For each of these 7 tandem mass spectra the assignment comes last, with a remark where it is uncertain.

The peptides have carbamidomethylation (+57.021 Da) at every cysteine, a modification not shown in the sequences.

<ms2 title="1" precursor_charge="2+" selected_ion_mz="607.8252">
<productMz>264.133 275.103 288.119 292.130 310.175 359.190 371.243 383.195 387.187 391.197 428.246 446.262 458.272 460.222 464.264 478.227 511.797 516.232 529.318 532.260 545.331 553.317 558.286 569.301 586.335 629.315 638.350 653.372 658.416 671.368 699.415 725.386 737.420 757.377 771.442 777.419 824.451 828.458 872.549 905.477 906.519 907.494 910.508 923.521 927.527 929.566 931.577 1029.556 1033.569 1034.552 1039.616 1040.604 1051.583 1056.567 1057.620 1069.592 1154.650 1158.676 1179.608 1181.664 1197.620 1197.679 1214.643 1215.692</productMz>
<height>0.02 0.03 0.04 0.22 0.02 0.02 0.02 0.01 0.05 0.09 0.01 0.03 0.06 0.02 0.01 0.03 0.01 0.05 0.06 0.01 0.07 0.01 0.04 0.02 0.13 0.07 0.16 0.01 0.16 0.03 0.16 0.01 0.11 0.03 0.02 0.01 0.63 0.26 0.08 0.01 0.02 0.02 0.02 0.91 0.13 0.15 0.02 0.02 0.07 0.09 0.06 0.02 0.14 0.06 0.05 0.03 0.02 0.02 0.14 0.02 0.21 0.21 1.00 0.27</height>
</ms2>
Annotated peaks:
  1214.64 prec
  923.52 y7
  824.45 y6
  292.13 b2
  638.35 y4
  1051.58 y8
  737.42 y5
  391.20 b3
  1034.55 y8-NH3
  1033.57 y8-H2O
  275.10 b2-NH3
  478.23 b4
  460.22 b4-H2O
  310.18 y2
  264.13 a2
  905.48 b7
Ranked matches: {"YQVSVNK(+86.04)YK": "90%"}
Theoretical neutral mass: 1213.6343 Da | Bond coverage: 6 of 8 | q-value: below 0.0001 | Protein's organism: Mus musculus

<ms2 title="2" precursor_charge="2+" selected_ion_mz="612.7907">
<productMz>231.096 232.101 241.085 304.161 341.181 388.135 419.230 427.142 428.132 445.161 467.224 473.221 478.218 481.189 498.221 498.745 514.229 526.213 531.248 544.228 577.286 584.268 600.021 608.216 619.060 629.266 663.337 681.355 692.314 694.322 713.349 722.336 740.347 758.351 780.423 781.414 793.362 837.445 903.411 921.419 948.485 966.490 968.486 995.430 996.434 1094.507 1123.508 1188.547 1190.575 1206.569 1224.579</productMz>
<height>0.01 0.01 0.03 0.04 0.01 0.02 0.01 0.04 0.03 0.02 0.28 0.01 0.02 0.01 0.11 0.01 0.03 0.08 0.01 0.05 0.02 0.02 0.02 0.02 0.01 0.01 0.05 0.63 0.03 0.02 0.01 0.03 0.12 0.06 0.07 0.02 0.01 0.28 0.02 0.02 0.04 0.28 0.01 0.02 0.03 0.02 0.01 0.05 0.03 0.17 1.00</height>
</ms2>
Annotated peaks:
  1224.58 prec
  681.36 y4
  837.45 y6
  966.49 y7
  467.22 y3
  740.35 b6-H2O
  526.21 b5-H2O
  780.42 y5
  758.35 b6
  544.23 b5
  427.14 b4-H2O
  948.49 y7-H2O
  304.16 y2
  241.09 b2-H2O
  445.16 b4
  388.14 b3
  921.42 b7
  903.41 b7-H2O
  419.23 y6 2+
  231.10 a2
  341.18 y4 2+
Ranked matches: {"EEEGVK(+86.04)YER": "90%"}
Theoretical neutral mass: 1223.5670 Da | Bond coverage: 6 of 8 | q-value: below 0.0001

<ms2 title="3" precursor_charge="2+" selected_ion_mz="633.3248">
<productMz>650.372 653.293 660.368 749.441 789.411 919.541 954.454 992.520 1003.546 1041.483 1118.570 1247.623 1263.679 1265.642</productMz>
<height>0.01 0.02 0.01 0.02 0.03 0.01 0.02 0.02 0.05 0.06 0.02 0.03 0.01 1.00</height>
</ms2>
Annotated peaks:
  1265.64 prec
  1003.55 y7
  789.41 y6
  1118.57 y8
  660.37 y5
Ranked matches: {"FDK(+86.04)EDEIRK": "40%", "another sequence or form": "60%"}

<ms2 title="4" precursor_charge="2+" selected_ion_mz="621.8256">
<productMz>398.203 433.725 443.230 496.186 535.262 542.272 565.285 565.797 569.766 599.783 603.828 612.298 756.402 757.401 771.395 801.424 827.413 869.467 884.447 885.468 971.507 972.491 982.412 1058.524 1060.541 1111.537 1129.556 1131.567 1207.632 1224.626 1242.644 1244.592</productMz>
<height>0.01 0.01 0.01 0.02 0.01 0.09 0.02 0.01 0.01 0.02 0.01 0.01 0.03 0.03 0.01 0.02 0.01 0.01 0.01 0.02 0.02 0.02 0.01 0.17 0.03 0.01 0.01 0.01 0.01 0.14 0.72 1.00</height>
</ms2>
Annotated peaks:
  1242.64 prec
  1058.52 y8
  542.27 y4
  756.40 y5
  565.29 y9 2+
  1129.56 y9
Ranked matches: {"LASSQK(+86.04)GFYR": "40%", "another sequence or form": "60%"}

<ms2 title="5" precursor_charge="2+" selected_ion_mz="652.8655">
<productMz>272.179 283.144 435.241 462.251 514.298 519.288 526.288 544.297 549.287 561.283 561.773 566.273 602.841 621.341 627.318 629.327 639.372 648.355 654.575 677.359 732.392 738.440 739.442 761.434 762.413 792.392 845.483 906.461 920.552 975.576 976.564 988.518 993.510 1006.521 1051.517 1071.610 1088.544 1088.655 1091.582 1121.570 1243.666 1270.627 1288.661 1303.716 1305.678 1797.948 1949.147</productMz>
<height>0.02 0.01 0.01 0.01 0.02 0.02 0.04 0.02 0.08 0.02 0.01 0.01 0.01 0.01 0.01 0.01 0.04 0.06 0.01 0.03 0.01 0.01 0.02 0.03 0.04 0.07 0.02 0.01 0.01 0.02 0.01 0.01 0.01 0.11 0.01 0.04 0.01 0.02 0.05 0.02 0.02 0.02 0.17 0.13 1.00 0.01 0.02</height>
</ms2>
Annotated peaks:
  549.29 y5
  648.36 y6
  526.29 b4-H2O
  1071.61 b9
  639.37 b5-H2O
  761.43 y7
  544.30 b4
  975.58 y8
  1088.66 y9
  462.25 y4
  738.44 b6-H2O
Ranked matches: {"ESIK(+86.04)LVSIDSK": "90%"}
Theoretical neutral mass: 1303.7235 Da | Bond coverage: 7 of 10 | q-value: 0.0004

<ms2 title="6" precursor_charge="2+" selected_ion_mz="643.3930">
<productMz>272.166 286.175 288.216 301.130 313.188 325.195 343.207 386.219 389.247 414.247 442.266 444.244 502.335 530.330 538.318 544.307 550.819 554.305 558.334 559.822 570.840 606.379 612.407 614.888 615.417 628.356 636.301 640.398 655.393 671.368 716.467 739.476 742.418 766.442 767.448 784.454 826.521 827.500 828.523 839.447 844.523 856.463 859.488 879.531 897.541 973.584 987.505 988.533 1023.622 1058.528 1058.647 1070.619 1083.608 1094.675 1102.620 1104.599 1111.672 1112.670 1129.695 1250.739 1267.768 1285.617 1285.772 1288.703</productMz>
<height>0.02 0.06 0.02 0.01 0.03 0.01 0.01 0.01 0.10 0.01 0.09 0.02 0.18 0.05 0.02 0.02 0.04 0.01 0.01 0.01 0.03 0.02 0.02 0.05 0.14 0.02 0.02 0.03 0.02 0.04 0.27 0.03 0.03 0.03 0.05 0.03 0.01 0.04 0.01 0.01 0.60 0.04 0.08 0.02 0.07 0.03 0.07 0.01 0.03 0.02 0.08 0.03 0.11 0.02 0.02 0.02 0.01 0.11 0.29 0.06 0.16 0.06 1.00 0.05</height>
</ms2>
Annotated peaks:
  844.52 y7
  1129.70 y9
  716.47 y6
  502.34 y4
  615.42 y5
  1112.67 y9-NH3
  389.25 y3
  442.27 b4
  1058.65 y8
  897.54 b8
  286.18 AK(+86.04) internal
  614.89 y10 2+
  827.50 y7-NH3
  671.37 b6
  784.45 b7
  766.44 b7-H2O
  879.53 b8-H2O
  606.38 y10-NH3 2+
  444.24 K(+86.04)QT internal
  414.25 y7-NH3 2+
  826.52 y7-H2O
  1111.67 b10
Ranked matches: {"GVAK(+86.04)QTIITLR": "90%"}
Theoretical neutral mass: 1284.7765 Da | Bond coverage: 9 of 10 | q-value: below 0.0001 | Protein's organism: Mus musculus

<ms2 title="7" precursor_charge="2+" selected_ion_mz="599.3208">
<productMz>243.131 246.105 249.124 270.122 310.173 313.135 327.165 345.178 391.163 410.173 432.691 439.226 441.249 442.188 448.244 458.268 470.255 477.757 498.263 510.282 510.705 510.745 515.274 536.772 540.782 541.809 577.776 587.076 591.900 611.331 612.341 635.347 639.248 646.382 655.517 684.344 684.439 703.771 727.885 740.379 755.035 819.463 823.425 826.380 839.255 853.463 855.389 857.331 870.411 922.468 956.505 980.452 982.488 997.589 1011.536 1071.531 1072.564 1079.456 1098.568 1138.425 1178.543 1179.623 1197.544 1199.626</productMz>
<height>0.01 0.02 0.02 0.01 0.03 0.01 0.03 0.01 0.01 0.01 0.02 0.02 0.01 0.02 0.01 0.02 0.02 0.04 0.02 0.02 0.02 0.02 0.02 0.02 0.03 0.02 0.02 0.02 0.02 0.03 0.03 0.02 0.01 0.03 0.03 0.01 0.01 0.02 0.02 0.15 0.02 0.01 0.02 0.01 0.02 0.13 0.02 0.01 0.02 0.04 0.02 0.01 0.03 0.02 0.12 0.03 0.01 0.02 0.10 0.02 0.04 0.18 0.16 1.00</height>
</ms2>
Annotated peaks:
  740.38 y5
  853.46 y6
  1011.54 y8
  1098.57 y9
  477.76 y7 2+
  540.78 y9-H2O 2+
  327.17 b4-H2O
  310.17 y2
  611.33 y4
  458.27 b5
  345.18 b4
Ranked matches: {"VSGTLETK(+72.02)YK": "70%", "VSGTLETKYK(+72.02)": "5%", "another sequence or form": "25%"}
Same sequence; the site is what is uncertain.

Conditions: The sample was obtained from Mus musculus. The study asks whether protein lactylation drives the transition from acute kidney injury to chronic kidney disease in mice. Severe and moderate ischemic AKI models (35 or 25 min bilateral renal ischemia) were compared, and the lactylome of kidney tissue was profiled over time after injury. Protease: trypsin. These spectra were measured on timsTOF Pro. Where isotope peaks gave a fragment's charge, it was converted to its singly charged m/z.